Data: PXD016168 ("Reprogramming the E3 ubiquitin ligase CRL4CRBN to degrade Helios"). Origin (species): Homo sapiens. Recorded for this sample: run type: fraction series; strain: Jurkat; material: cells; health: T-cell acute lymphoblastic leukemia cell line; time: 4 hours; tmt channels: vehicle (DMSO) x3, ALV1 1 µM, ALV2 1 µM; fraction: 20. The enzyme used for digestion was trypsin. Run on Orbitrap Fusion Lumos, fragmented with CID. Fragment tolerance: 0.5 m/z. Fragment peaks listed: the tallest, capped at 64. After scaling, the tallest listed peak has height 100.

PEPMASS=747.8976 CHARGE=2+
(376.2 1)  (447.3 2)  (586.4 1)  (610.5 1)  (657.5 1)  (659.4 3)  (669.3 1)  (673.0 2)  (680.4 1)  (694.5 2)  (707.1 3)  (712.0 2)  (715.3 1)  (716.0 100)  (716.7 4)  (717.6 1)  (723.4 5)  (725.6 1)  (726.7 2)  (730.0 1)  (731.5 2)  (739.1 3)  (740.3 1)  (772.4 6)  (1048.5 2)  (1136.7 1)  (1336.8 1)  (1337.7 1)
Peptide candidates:
1) (+229.16)-ENLADM(+15.99)EAK(+229.16) - fairly confident, 90%
Theoretical neutral mass: 1493.7801 Da
Measured neutral mass: 1493.781 Da
Order not fixed by the main ion series: E1-L3, A4-D5, M6-E7, A8-K9
Matched peaks: 447.3 y2+, 586.4 b3+, 723.4 y4+, 739.1 parent-H2O++, 772.4 b5+, 1048.5 b7+